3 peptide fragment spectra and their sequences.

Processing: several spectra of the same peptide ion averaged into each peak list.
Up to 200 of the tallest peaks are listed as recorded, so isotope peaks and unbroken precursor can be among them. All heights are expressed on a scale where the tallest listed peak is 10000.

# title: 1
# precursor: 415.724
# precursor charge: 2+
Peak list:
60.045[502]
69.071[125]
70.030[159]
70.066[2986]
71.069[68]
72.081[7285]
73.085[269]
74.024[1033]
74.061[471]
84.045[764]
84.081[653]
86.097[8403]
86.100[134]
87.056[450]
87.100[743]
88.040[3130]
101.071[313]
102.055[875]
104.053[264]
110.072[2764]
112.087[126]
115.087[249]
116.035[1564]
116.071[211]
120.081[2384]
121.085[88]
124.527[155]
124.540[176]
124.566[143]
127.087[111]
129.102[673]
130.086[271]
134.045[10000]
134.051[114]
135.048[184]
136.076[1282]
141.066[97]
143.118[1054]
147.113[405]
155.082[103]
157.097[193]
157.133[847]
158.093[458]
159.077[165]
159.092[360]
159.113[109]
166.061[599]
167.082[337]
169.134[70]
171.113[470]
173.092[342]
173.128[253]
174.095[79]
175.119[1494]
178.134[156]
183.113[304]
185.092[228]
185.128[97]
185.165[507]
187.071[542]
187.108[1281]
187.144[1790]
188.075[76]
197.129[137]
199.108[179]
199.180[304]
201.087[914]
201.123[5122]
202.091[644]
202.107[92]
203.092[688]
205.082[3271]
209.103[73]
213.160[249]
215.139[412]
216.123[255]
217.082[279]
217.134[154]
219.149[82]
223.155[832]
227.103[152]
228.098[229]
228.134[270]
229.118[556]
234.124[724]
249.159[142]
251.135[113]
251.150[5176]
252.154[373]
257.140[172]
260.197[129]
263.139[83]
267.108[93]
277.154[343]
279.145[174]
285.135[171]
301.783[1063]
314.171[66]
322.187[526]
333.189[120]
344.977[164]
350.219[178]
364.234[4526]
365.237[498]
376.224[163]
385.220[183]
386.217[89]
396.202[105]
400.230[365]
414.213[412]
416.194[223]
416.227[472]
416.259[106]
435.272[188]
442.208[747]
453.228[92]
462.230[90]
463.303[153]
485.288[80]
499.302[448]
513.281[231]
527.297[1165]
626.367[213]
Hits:
  LHLYVAD | 0.98
Modifications: none
Molecular formula: C39H59N9O11
Cleavages seen: 5 of 6
Annotation: 134.045 [y1]; 205.082 [y2]; 251.150 [b2]; 364.234 [b3]; 527.297 [b4]; 626.367 [b5]; 116.035 [y1-H2O]; 187.071 [y2-H2O]; 223.155 [a2]; 499.302 [a4]; 143.118 [internal VA-CO]; 171.113 [internal VA]; 249.159 [internal LY-CO]; 263.139 [internal YV]; 277.154 [internal LY]; 376.224 [internal LYV]; 414.213 [internal HLY]; 513.281 [internal HLYV]; 72.081 [imm V]; 86.097 [imm L/I]; 88.040 [imm D]; 110.072 [imm H]; 136.076 [imm Y]; 73.085 [imm V isotope]; 87.100 [imm L/I isotope]; 135.048 [y1 isotope]; 188.075 [y2-H2O isotope]; 252.154 [b2 isotope]; 365.237 [b3 isotope]

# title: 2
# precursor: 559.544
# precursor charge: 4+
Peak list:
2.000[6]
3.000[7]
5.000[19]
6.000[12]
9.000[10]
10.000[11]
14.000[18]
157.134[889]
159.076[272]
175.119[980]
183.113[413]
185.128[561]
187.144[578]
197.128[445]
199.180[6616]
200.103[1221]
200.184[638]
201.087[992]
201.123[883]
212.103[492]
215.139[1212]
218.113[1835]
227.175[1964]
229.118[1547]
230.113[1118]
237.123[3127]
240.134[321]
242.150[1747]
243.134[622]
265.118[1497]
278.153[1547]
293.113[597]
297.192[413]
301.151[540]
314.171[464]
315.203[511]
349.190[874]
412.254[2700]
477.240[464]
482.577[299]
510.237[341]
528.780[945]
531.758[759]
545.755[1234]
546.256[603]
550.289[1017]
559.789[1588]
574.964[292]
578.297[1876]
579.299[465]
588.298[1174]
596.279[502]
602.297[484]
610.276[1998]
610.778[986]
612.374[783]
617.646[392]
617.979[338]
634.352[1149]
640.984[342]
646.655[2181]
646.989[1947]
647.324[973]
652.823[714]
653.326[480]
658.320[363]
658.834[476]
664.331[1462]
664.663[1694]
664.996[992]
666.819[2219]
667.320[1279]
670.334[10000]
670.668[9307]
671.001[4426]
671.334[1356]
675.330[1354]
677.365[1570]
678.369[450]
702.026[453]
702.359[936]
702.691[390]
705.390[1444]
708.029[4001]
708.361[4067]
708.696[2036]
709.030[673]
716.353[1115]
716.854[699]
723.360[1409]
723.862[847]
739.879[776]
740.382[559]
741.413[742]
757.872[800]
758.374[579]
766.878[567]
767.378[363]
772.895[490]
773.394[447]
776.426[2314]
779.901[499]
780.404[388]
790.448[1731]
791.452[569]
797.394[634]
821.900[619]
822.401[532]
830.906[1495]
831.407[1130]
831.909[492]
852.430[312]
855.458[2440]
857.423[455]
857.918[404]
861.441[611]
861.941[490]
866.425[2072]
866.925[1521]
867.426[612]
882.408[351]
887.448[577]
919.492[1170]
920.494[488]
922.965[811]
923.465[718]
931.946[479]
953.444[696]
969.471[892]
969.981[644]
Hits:
  LLASEKDRHEHELVTQAMK | 0.99
Modifications: none
Molecular formula: C95H159N29O31S
Cleavages seen: 14 of 18
Annotation: 278.153 [y2]; 349.190 [y3]; 578.297 [y5]; 677.365 [y6]; 790.448 [y7]; 919.492 [y8]; 528.780 [y9++]; 739.879 [y12++]; 797.394 [y13++]; 861.441 [y14++]; 617.646 [y15+++]; 969.471 [y16++]; 646.655 [y16+++]; 670.334 [y17+++]; 708.029 [y18+++]; 227.175 [b2]; 658.834 [b11++]; 723.360 [b12++]; 482.577 [b12+++]; 779.901 [b13++]; 652.823 [y11-H2O++]; 852.430 [y14-H2O++]; 199.180 [a2]; 157.134 [internal LA-CO]; 159.076 [internal AS]; 183.113 [internal VT-H2O]; 185.128 [internal LA]; 200.103 [internal QA]; 201.123 [internal VT]; 212.103 [internal TQ-H2O]; 215.139 [internal EL-CO]; 230.113 [internal TQ]; 243.134 [internal EL]; 301.151 [internal TQA]; 200.184 [a2 isotope]; 579.299 [y5 isotope]; 617.979 [y15+++ isotope]; 646.989 [y16+++ isotope]; 647.324 [y16+++ 2nd isotope]; 653.326 [y11-H2O++ isotope]; 670.668 [y17+++ isotope]; 671.001 [y17+++ 2nd isotope]; 671.334 [y17+++ 3rd isotope]; 678.369 [y6 isotope]; 708.361 [y18+++ isotope]; 708.696 [y18+++ 2nd isotope]; 709.030 [y18+++ 3rd isotope]; 723.862 [b12++ isotope]; 740.382 [y12++ isotope]; 780.404 [b13++ isotope]; 791.452 [y7 isotope]; 861.941 [y14++ isotope]; 920.494 [y8 isotope]; 969.981 [y16++ isotope]

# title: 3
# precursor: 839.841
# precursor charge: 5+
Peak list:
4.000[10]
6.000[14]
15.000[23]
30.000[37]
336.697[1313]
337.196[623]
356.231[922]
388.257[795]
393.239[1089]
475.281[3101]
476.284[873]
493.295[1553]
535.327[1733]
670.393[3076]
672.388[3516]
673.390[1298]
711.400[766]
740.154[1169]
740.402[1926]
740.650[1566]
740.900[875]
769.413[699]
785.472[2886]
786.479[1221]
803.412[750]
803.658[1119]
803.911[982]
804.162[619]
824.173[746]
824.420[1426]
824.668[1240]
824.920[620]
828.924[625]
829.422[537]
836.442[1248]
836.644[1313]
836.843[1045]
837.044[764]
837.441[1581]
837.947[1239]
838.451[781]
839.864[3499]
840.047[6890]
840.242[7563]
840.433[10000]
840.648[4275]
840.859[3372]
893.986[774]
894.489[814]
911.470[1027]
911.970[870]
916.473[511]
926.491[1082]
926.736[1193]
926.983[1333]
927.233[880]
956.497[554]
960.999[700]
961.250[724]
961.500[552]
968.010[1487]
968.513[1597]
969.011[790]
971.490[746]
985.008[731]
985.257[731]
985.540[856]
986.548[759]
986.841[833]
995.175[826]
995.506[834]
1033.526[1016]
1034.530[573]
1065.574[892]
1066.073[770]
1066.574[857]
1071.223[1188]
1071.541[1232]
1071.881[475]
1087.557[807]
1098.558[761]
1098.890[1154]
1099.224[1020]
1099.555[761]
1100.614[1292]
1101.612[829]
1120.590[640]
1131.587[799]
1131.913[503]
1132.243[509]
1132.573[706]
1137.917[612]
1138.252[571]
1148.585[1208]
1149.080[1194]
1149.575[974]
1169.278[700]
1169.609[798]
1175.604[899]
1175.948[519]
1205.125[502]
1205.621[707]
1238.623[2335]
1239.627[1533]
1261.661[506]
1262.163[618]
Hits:
  LGGKHPTFVEGDIRNEALMTEILHDHAIDTVIHFAGLK | 0.90
Modifications: none
Molecular formula: C188H296N52O55S
Cleavages seen: 15 of 37
Annotation: 388.257 [y4]; 535.327 [y5]; 672.388 [y6]; 336.697 [y6++]; 785.472 [y7]; 393.239 [y7++]; 1100.614 [y10]; 711.400 [y13++]; 837.441 [y15++]; 893.986 [y16++]; 1065.574 [y19++]; 356.231 [b4]; 493.295 [b5]; 1238.623 [b12]; 911.470 [b17++]; 968.010 [b18++]; 1033.526 [b19++]; 1148.585 [b21++]; 1205.125 [b22++]; 1261.661 [b23++]; 828.924 [y15-NH3++]; 475.281 [b5-H2O]; 836.442 [precursor-NH3^5]; 337.196 [y6++ isotope]; 476.284 [b5-H2O isotope]; 673.390 [y6 isotope]; 786.479 [y7 isotope]; 829.422 [y15-NH3++ isotope]; 836.644 [precursor-NH3^5 isotope]; 836.843 [precursor-NH3^5 2nd isotope]; 837.044 [precursor-NH3^5 3rd isotope]; 837.947 [y15++ isotope]; 838.451 [y15++ 2nd isotope]; 894.489 [y16++ isotope]; 911.970 [b17++ isotope]; 968.513 [b18++ isotope]; 969.011 [b18++ 2nd isotope]; 1066.073 [y19++ isotope]; 1066.574 [y19++ 2nd isotope]; 1101.612 [y10 isotope]; 1149.080 [b21++ isotope]; 1149.575 [b21++ 2nd isotope]; 1205.621 [b22++ isotope]; 1239.627 [b12 isotope]; 1262.163 [b23++ isotope]

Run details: Sample organism: Escherichia coli. Ions fragmented via HCD.